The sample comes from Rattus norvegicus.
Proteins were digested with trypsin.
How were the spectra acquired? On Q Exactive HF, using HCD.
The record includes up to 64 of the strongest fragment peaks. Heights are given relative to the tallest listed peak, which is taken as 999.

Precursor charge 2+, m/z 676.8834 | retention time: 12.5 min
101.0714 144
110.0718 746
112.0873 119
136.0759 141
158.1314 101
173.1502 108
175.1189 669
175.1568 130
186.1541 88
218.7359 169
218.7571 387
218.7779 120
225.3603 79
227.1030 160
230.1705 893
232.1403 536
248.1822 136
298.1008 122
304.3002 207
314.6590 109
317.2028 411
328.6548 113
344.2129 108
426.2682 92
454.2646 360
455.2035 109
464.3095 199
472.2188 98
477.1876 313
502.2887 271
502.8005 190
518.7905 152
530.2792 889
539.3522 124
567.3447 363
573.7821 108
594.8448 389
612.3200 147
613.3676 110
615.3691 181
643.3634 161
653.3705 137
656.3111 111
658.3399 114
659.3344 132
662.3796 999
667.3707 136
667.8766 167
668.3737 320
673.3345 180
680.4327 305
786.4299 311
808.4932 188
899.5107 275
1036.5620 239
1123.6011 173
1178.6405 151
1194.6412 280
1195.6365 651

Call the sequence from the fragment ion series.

The precursor, m/z 676.8834 with charge state 2+, has neutral mass 1351.752 Da.

The y series goes from the C-terminus, and its starting value is water plus a proton (19.018):
y1 175.1189: +156.1011 = R
y? 673.3345: +498.2156 = a stretch of undetermined residues
y? 786.4299: +113.0954 = L/I
y? 899.5107: +113.0808 = L/I
y? 1036.5620: +137.0513 = H
Delta (MH+ - last y): 316.20 = S with the terminal +229.16

b ions, from the N-terminus, starting at a proton (1.007):
b1 317.2028: +316.1955 = S with the terminal +229.16
b2 454.2646: +137.0618 = H
b3 567.3447: +113.0801 = L/I
b4 680.4327: +113.0880 = L/I
b5 808.4932: +128.0605 = Q
b? 1178.6405: +370.1473 = a stretch of undetermined residues
MH+ - H2O - last b ion: 156.11 = R

Partial sequence: (+229.16)-SHLLQ<370.1473>R. Any L could be I.

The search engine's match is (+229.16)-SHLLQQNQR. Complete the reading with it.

The gap of 370.1473 is QNQ, calculated 370.160.
The whole peptide comes to 1351.752 Da, against 1351.752 measured.

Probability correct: 0.99
Fragment matches:
imm Q	101.0714
imm H	110.0718
imm R-NH3	112.0873
y1	175.1189
whole tag	230.1705
b1	317.2028
y5-NH3++	328.6548
a2	426.2682
b2	454.2646
y8++	518.7905
a3	539.3522
b3	567.3447
y5-NH3	656.3111
prec-H2O++	667.8766
prec-NH3++	668.3737
y5	673.3345
b4	680.4327
y6	786.4299
b5	808.4932
y7	899.5107
y8	1036.5620
b8	1178.6405